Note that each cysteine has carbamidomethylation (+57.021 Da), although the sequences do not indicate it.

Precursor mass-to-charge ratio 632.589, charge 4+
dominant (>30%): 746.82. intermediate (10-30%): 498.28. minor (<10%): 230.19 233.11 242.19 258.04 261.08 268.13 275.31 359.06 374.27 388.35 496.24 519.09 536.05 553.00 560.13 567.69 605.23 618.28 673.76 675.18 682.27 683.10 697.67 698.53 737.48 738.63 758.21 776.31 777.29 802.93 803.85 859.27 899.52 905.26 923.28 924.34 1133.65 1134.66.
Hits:
1. M(+15.99)LLGEDTFLPCTPHGIVELLKK, 0.99
Modified residues: oxidation on M1; Chemical formula: C114H187N27O33S2; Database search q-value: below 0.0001; Protein: Bifunctional protein FolD (folD, P54382); Species: Bacillus subtilis; Neutral mass: 2526.327 Da
Peak annotations:
233.11  a2
261.08  b2
275.31  y2
374.27  b3
388.35  y3
498.28  y13+++
560.13  b5
675.18  b6
746.82  y13++ or b13++
758.21  b7-H2O
776.31  b7
777.29  b7 M+1
802.93  y14++
899.52  y8
923.28  b8

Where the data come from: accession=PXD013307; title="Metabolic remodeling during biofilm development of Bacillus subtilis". Sample origin: Bacillus subtilis subsp. subtilis NCIB 3610 = ATCC 6051 = DSM 10. Protease used: trypsin. Fragmentation = HCD. Fragment masses are of low resolution, good to about 0.5 m/z.